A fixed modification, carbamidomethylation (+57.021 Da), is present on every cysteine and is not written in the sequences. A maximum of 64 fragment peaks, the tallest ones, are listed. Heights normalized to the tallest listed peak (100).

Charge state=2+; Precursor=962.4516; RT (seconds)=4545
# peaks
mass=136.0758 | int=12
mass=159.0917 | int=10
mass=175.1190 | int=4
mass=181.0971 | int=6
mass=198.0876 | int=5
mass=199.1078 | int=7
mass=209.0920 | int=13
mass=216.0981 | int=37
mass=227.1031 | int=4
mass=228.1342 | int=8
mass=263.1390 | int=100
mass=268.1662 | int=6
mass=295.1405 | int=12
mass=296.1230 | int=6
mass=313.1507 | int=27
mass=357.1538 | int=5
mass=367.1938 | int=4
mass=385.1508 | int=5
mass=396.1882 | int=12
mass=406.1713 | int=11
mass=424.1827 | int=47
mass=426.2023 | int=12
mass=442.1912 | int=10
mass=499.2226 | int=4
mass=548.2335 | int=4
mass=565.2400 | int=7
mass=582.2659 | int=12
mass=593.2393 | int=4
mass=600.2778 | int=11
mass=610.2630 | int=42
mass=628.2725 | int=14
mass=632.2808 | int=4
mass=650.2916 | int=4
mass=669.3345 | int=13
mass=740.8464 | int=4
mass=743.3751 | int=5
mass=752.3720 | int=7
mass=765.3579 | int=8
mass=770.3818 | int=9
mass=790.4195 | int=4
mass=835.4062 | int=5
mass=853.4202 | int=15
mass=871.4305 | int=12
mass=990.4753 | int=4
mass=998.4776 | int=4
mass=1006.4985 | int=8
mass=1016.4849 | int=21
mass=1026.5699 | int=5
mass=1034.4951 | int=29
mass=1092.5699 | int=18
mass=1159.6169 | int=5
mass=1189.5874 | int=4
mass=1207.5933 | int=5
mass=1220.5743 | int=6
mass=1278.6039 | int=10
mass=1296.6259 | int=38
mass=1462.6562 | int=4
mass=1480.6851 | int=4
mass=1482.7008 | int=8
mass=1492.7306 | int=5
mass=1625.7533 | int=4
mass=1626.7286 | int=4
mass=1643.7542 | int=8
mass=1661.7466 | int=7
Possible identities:
  EPSQWPSSIFHTTYPF, 90%
Modifications: none
Mass error: +2.5 ppm
Bonds covered: 6 of 15
Source protein: Myofilin (PSYICH_LOCUS15409, A0A9P0D7X3)
Residues: 140-155
Species: Psylliodes chrysocephalus
Measured neutral mass: 1922.889 Da
Order taken from the database: E1-P2, S3-Q4, P6-F10, H11-T13, P15-F16
Fragment annotation:
263.1390 y2
426.2023 y3
765.3579 y6
1482.7008 y12
227.1031 b2
442.1912 b4
628.2725 b5
1661.7466 b14
209.0920 b2-H2O
296.1230 b3-H2O
424.1827 b4-H2O
610.2630 b5-H2O
1278.6039 b11-H2O
1480.6851 b13-H2O
740.8464 b13-H2O 2+
1643.7542 b14-H2O
199.1078 a2
600.2778 a5
198.0876 internal-SQ-H2O
216.0981 internal-SQ
295.1405 internal-PSQ-H2O
313.1507 internal-PSQ
669.3345 internal-PSSIFH
136.0758 immonium Y
159.0917 immonium W

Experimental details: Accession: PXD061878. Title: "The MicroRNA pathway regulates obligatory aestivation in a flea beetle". The specimen is from Psylliodes chrysocephalus. Experimental condition: material: whole body, adult females (pool of 4). Protein cleavage by trypsin. These are HCD spectra acquired on Q Exactive.